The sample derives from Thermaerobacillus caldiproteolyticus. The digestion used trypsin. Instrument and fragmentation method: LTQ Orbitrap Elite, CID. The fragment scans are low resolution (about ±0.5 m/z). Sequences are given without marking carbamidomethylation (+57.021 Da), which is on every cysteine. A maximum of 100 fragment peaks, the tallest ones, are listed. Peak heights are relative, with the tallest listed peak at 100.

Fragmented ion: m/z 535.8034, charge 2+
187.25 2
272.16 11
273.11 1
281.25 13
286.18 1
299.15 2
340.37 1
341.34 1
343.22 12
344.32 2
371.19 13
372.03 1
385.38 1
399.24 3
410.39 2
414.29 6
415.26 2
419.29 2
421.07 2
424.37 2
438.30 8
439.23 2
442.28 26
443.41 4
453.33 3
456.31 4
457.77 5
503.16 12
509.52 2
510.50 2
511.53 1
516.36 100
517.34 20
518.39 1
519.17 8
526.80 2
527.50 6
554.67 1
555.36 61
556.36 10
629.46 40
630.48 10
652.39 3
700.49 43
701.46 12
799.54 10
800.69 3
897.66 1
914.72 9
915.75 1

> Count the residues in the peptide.
Its length is 10 residues.

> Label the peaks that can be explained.
ion	m/z
y4	516.36
b6	555.36
y6	700.49
y5	629.46
b5	442.28
y4 iso1	517.34
b4	371.19
a4	343.22
y6 iso1	701.46
b3 or y2	272.16
y7	799.54
b6 iso1	556.36
y5 iso1	630.48
y8	914.72
a5	414.29
y8(2+)	457.77
b5 iso1	443.41
y7 iso1	800.69
b7	652.39
y3	419.29
prec-H2O(2+)	526.80
y8 iso1	915.75
b4 iso1	372.03

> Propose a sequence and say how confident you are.
GVDVALPFPR (99%)

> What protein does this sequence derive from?
Aspartate--tRNA(Asp/Asn) ligase (aspS, A0A7V9Z3Y5), residues 266 to 275.

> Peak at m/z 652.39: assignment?
m/z 652.39 is identified as b7, representing the first 7 residues (GVDVALP), charge 1+.